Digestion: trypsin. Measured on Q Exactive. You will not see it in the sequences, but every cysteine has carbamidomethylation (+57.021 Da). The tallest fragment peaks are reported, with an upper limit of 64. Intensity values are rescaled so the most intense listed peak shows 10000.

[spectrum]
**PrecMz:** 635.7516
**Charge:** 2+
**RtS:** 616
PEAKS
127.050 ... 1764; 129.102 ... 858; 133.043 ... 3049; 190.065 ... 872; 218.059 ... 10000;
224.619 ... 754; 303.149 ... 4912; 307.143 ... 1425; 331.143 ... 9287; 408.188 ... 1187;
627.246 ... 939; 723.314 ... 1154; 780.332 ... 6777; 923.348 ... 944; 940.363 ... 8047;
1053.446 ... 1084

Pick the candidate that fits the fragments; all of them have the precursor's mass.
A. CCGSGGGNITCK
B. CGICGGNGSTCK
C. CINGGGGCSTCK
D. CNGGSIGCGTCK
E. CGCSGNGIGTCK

The answer is B.

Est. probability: 0.99
Peak identities:
m/z 307.143: y2+
m/z 408.188: y3+
m/z 723.314: y7+
m/z 780.332: y8+
m/z 940.363: y9+
m/z 1053.446: y10+
m/z 218.059: b2+
m/z 331.143: b3+
m/z 129.102: y1-H2O+
m/z 133.043: a1+
m/z 190.065: a2+
m/z 303.149: a3+
m/z 627.246: precursor-NH3++